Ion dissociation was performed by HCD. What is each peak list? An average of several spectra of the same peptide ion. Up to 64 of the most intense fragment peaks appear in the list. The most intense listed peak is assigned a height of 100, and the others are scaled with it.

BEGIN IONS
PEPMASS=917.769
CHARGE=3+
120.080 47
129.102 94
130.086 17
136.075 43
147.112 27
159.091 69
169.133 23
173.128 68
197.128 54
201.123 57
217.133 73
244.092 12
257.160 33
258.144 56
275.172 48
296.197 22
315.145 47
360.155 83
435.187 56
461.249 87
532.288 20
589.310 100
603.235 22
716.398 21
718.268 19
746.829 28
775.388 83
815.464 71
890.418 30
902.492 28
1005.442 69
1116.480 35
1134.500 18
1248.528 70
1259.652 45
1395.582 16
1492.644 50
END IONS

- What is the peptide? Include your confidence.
  IKDYPVVSIEDPFDQDDWGAWQK
Confidence: confident

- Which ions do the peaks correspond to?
  F immonium (120.080), y_1-H2O (129.102), y_1-NH3 (130.086), Y immonium (136.075), y_1 (147.112), W immonium (159.091), internal PV-CO (169.133), internal SI-CO (173.128), internal PV (197.128), internal SI (201.123), internal DQ (244.092), y_2-H2O (257.160), y_2-NH3 (258.144), y_2 (275.172), internal PVV (296.197), internal WQ (315.145), internal DPF (360.155), y_3 (461.249), y_4 (532.288), y_5 (589.310), internal PFDQD (603.235), b_6 (716.398), internal PFDQDD (718.268), y_12 2+ (746.829), y_6 (775.388), b_7 (815.464), y_7 (890.418), b_8 (902.492), y_8 (1005.442), y_10 (1248.528), b_11 (1259.652), y_12 (1492.644)

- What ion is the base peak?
  m/z 589.310 is labelled y_5, which refers to the last 5 residues (GAWQK), charge 1+.